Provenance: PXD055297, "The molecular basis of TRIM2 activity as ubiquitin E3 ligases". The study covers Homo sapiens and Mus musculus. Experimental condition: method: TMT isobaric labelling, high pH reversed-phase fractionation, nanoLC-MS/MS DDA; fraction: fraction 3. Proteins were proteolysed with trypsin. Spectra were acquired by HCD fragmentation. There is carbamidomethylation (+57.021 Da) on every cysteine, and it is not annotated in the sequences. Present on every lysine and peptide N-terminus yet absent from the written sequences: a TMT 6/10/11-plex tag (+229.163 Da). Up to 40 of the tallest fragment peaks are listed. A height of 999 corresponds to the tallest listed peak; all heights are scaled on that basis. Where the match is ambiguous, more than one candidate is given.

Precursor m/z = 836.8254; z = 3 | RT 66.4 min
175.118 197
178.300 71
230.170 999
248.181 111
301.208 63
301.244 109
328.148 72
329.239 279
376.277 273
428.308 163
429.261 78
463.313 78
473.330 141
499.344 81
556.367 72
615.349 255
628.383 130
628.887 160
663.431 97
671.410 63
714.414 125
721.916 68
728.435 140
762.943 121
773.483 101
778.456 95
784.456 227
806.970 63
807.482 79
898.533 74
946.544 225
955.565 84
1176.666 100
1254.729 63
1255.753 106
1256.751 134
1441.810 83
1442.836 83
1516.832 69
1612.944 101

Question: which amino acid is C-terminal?
Residue: arginine (R).

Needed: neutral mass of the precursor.
2507.454 Da, the result of (m/z minus 1.00728) times 3.

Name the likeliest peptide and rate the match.
VVAGNNIGIGEPSKPSELLR (prob. 0.99)

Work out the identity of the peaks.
[(230.170, "intact tag"), (329.239, "b1"), (784.456, "b6"), (946.544, "b15++"), (175.118, "y1"), (428.308, "b2"), (628.887, "y9++ M+1"), (1256.751, "y9 M+1"), (628.383, "y9++"), (714.414, "y6"), (301.244, "a1"), (1255.753, "y9"), (1441.810, "y11"), (499.344, "b3"), (556.367, "b4"), (1254.729, "parent++")]

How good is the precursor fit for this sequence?
With a calculated m/z of 836.8232, the error comes to +2.7 ppm.

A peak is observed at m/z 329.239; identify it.
The signal at m/z 329.239 is annotated b1: the first residue (V), charge 1+.

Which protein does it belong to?
Contactin-6 (Cntn6, Q9JMB8, Mus musculus), residues 675 to 694.